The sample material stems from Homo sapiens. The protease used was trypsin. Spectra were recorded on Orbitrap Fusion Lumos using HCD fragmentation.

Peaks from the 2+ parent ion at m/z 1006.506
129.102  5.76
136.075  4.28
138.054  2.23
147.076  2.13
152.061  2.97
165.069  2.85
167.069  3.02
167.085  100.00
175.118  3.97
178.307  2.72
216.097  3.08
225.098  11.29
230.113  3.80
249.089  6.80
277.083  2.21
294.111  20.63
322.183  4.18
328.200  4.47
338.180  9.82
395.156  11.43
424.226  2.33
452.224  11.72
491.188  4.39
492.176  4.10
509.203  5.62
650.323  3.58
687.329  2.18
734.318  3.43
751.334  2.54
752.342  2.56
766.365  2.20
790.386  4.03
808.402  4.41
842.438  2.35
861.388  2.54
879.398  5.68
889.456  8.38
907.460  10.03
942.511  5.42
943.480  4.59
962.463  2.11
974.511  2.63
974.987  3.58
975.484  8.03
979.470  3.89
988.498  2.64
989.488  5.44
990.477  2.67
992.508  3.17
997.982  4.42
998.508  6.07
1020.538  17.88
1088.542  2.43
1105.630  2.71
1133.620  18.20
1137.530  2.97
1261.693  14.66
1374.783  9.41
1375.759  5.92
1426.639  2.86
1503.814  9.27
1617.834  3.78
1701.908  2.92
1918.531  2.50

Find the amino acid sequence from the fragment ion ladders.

The precursor appears at m/z 1006.506 with charge 2+; its neutral mass is 2010.997 Da.

Series: y; read from: C-terminus; start: water plus a proton (19.018):
y1 147.076: +128.058 = Q
y2 294.111: +147.035 = M(+15.99)
y3 395.156: +101.045 = T
y4 509.203: +114.047 = N
y6 751.334: +242.131 = a mass that would fit E + L/I, or K + N
y7 879.398: +128.064 = Q
From the end of the y ladder to the whole peptide (MH+): 1132.61 = a gap that this step does not resolve

b-ion series, N-terminus onward, starting at 1.007 (a proton):
b2 225.098: +224.091 = a mass that would fit H + S
b3 338.180: +113.082 = L/I
b4 452.224: +114.044 = N
b6 650.323: +198.099 = a mass that would fit P + T
b8 808.402: +158.079 = a mass that would fit A + S, or G + T
b9 907.460: +99.058 = V
b10 1020.538: +113.078 = L/I
b11 1133.620: +113.082 = L/I
b12 1261.693: +128.073 = Q
b13 1374.783: +113.090 = L/I
b14 1503.814: +129.031 = E

Result: {224.091}LN{198.099}{158.079}VLLQLENTM[Oxidation]Q, incomplete where a mass is shown. Any L could be I.

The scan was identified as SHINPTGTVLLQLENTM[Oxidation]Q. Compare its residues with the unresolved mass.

224.091 = SH (calculated 224.091)
198.099 = PT (calculated 198.100)
158.079 = GT (calculated 158.069)
The peptide's calculated mass is 2011.004 Da.

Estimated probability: 0.99
Matched peaks: 147.076 y(1), 216.097 int. NT, 225.098 b(2), 230.113 y(2)-CH4SO, 249.089 int. TM[Oxidation], 277.083 y(2)-NH3, 294.111 y(2), 338.180 b(3), 395.156 y(3), 424.226 a(4), 452.224 b(4), 491.188 y(4)-H2O, 492.176 y(4)-NH3, 509.203 y(4), 650.323 b(6), 687.329 y(6)-CH4SO, 751.334 y(6), 790.386 b(8)-H2O, 808.402 b(8), 861.388 y(7)-H2O, 879.398 y(7), 889.456 b(9)-H2O, 907.460 b(9), 974.511 precursor-CH4SO(2+), 997.982 precursor-NH3(2+), 1020.538 b(10), 1088.542 y(9)-NH3, 1105.630 a(11), 1133.620 b(11), 1261.693 b(12), 1374.783 b(13), 1503.814 b(14), 1617.834 b(15), 1701.908 b(16)-NH3